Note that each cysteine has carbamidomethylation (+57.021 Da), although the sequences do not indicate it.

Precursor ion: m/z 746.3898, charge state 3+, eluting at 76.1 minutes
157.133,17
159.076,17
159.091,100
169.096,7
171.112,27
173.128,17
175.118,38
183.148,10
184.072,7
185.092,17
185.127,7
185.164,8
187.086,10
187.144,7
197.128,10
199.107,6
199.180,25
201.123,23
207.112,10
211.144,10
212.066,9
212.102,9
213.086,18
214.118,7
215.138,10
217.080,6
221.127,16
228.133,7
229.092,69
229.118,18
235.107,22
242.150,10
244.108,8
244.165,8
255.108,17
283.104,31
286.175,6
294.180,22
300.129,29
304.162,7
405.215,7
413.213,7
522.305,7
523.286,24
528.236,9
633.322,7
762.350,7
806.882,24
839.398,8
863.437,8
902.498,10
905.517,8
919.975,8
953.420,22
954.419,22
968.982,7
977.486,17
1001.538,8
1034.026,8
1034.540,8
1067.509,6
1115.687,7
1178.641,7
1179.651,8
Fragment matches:
175.118,y(1) +R
522.305,y(4) +SFI
806.882,y(14)(2+)
863.437,y(15)(2+) +L
919.975,y(16)(2+) +L
977.486,y(17)(2+) +D
1034.026,y(18)(2+) +L
171.112,b(2) +AV
968.982,y(17)-17(2+)
159.091,immonium W
Candidate sequences:
1. AVLDLLSTWTAGTDRDSFIR 0.90
Share of listed intensity explained: 25%
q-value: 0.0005
Observed mass: 2236.148 Da
Order not shown by the fragments: A1-V2, S7-D16, S17-I19

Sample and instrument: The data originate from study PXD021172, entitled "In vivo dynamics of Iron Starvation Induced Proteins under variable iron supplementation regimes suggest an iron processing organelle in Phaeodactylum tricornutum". Taxonomy: Phaeodactylum tricornutum. Recorded for this sample: material: cells. The proteins underwent trypsin digestion. The peptides were measured on Q Exactive Plus.